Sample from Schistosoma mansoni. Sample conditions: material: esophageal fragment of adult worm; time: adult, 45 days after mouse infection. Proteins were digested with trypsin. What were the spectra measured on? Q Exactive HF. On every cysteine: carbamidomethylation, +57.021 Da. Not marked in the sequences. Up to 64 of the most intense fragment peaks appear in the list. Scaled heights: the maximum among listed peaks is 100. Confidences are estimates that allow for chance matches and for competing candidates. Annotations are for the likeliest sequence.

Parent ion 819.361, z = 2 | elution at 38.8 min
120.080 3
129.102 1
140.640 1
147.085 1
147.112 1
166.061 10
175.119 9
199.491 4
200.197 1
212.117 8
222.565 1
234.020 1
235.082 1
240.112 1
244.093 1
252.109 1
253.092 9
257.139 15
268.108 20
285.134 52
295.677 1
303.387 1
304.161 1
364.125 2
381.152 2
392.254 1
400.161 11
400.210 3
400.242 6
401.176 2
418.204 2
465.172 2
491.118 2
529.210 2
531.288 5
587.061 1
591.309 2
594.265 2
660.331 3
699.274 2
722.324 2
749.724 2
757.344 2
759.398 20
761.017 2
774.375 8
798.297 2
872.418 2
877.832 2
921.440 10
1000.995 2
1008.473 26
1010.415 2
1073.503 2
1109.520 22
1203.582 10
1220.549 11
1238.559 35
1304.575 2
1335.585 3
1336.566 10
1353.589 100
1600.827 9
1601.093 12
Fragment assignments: y1 +R 175.119, y2 +E 304.161, y3 +N 418.204, y4 +L 531.288, y5 +E 660.331, y6 +N 774.375, y7 +F 921.440, y8 +S 1008.473, y9 +T 1109.520, y10 +E 1238.559, y11 +D 1353.589, b2 +FH 285.134, b3 +D 400.161, y3-NH3 401.176, y6-NH3 757.344, y10-H2O 1220.549, y11-H2O 1335.585, y11-NH3 1336.566, b6-H2O 699.274, a2 257.139, internal NE 244.093, internal HD 253.092, F immonium 120.080
ID: FHDETSFNELNER
Assignment confidence: very high, 99%
Close rivals: none found
Modified residues: none; Elemental formula: C70H100N20O26; Backbone bonds with an ion: 11 of 12; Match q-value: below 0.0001; Taxon: Schistosoma mansoni; Neutral mass: 1636.707 Da